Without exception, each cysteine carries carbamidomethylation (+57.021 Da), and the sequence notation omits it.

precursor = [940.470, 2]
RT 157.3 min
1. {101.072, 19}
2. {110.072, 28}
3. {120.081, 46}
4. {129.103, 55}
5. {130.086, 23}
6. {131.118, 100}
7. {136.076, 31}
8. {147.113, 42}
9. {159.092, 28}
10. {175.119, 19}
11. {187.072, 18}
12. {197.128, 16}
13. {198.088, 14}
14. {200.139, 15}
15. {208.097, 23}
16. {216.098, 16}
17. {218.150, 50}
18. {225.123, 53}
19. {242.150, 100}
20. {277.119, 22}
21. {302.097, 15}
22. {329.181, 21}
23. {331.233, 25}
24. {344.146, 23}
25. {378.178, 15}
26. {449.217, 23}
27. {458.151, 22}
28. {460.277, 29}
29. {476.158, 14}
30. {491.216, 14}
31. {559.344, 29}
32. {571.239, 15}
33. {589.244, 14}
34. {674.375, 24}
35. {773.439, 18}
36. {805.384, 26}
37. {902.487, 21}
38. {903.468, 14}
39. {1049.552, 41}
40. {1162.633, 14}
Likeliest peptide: LQSSDGEIFEVDVEIAK as its M+1 isotope
Estimated probability: 90%
Chemical formula: C82H131N19O31
Explained intensity: 67%
Peak labels:
mz,ion
101.072,immonium Q
120.081,immonium F
129.103,y1-H2O+
130.086,y1-NH3+
147.113,y1+
187.072,int(GE)
198.088,int(QS-H2O)
200.139,y2-H2O+
216.098,int(QS)
218.150,y2+
225.123,b2-NH3+
242.150,b2+
277.119,int(FE)
302.097,int(DGE)
329.181,b3+
331.233,y3+
344.146,int(EVD)
460.277,y4+
491.216,int(FEVD)
559.344,y5+
571.239,b6-NH3+
674.375,y6+
773.439,y7+
902.487,y8+
1049.552,y9+
1162.633,y10+

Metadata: Species of origin: Homo sapiens. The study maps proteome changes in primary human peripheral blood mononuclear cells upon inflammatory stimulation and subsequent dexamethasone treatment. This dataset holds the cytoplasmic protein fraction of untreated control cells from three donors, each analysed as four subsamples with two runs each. The sample: material: peripheral blood mononuclear cells; treatment: untreated control; extract: cytoplasmic proteins; method: LC-MS/MS, Q Exactive. The protease here was trypsin. Fragmentation method: HCD.